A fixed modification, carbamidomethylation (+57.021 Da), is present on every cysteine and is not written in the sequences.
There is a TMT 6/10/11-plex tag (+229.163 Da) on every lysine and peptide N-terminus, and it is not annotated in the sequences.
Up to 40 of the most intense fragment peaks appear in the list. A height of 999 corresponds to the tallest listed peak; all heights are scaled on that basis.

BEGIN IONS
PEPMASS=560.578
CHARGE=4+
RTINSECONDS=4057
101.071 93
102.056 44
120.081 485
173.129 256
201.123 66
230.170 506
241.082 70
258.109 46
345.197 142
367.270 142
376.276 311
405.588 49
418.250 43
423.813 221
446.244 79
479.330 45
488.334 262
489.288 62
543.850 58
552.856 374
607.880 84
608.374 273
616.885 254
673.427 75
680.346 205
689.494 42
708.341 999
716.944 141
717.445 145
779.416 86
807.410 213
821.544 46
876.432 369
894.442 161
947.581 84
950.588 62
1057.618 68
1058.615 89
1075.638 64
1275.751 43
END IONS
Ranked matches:
1. DTDFVSLQEELKK, probability 0.99
Cleavages seen: 11 of 12
Organism: Mus musculus
Observed mass: 2238.283 Da
Stretches of unproven order: D3-F4
What each peak is: {"708.341": "b4", "230.170": "tag ion", "120.081": "immonium F", "552.856": "y5++", "876.432": "b6-H2O", "376.276": "y1", "608.374": "y6-NH3++", "488.334": "y4++", "173.129": "int(SL-CO)", "616.885": "y6++", "423.813": "y3++", "807.410": "b5", "680.346": "a4", "894.442": "b6", "717.445": "y8++ iso1", "367.270": "y2++", "345.197": "b1", "716.944": "y8++", "101.071": "immonium Q", "779.416": "a5", "607.880": "y6-H2O++", "446.244": "b2", "673.427": "y7++", "201.123": "int(SL)", "543.850": "y5-H2O++", "258.109": "int(QE)", "479.330": "y4-H2O++", "102.056": "immonium E", "418.250": "a2"}

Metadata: The sample was taken from Mus musculus. Proteomics of mouse muscle with chronic mTORC1 stimulation through muscle-specific Tsc1 deletion, with or without PKB/Akt stimulation, compared with controls. The study tests how mTORC1 drives ubiquitin-proteasome system stimulation and muscle atrophy. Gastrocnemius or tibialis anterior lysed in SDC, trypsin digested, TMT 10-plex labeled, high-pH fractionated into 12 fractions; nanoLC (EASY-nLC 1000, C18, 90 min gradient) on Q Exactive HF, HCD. Recorded for this sample: material: skeletal muscle. Digestion protease: trypsin. Tandem mass spectra were obtained on Q Exactive HF.